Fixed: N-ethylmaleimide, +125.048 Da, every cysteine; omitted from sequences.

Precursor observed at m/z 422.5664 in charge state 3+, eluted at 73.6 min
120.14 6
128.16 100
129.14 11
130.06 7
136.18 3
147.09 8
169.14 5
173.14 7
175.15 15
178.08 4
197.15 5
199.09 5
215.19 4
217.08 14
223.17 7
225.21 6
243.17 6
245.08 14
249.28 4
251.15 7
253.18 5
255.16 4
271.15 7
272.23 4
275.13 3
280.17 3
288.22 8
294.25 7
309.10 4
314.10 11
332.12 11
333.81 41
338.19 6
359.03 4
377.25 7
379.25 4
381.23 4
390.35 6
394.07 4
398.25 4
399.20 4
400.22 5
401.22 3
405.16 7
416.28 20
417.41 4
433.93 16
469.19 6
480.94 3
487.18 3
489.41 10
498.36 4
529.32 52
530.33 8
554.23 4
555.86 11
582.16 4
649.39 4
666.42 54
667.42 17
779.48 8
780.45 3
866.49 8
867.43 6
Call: [+42.0106]-IDESIHLQLR
Reliability: 0.85
Alternatives: something unlisted (0.15)
Modified residues: acetylation on the N-terminus
Molecular formula: C55H92N16O18
Theoretical neutral mass: 1264.6776 Da
Precursor mass error: -0.1 ppm
Cleavages seen: 9 of 9
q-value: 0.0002
Observed mass: 1264.677 Da
Order not shown by the fragments: none
Fragment ions:
128.16 a1+
666.42 y5+
529.32 y4+
333.81 y5++
416.28 y3+
667.42 y5+ isotope
433.93 y7++
175.15 y1+
555.86 y9++
489.41 y8-H2O++
530.33 y4+ isotope
779.48 y6+
866.49 y7+
288.22 y2+
390.35 y6++
243.17 a2+
469.19 b4-H2O+
253.18 b2-H2O+
400.22 b3+
417.41 y3+ isotope
399.20 y3-NH3+
398.25 y3-H2O+
498.36 y8++
780.45 y6+ isotope
487.18 b4+

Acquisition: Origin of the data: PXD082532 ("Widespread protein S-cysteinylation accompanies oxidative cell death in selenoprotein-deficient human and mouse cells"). The study's record names Homo sapiens and Mus musculus. Sample conditions: extract: in-gel tryptic digest. The proteins were cleaved with trypsin. Spectra were recorded on Orbitrap Fusion Lumos using HCD fragmentation. Fragment m/z values are accurate only to about 0.5.